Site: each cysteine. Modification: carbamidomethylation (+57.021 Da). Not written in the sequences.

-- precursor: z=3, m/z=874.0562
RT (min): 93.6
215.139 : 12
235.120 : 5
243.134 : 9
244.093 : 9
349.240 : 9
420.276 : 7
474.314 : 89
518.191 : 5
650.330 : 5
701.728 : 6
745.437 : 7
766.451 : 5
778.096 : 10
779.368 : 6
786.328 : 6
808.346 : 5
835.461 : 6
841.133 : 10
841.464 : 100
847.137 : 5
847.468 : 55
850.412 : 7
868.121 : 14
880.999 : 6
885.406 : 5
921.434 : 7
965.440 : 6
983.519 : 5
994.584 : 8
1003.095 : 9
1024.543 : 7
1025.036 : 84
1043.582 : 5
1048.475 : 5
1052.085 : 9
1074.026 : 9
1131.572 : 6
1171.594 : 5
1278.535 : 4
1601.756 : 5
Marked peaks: 215.139: a2, 243.134: b2, 349.240: y3, 420.276: y4, 650.330: y6, 779.368: y7, 808.346: b7, 850.412: y8, 921.434: b8, 965.440: y9, 1048.475: y10-H3PO4, 1131.572: b10, 1278.535: y12-H3PO4, 1601.756: y15-H3PO4
Suggested sequence: IEDSEPHIPLIDDT[Phospho]DAEDDAPTK[Label:2H(4)] (near certain)
Modified residues: phosphorylation on T14 and a SILAC label on K23 | Precursor error: +2.0 ppm | Intensity explained: 16% | Cleavages seen: 10 of 22 | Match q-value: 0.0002 | Organism: Homo sapiens | Residues the ladder does not order: I1-E2, D3-H7, P9-L10, I11-T14, P21-K23

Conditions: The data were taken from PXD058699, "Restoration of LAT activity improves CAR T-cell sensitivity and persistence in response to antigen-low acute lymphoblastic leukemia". This one is from Homo sapiens. Experimental condition: strain: Jurkat (CD22BBz CAR clone) co-incubated with NALM6; material: cells; time: 15 min co-incubation; extract: phosphopeptides (TiO2 and Fe-NTA enrichment); fraction: high pH fraction 11. The protein sample was treated with trypsin for digestion. Run on Q Exactive HF-X, fragmented with HCD.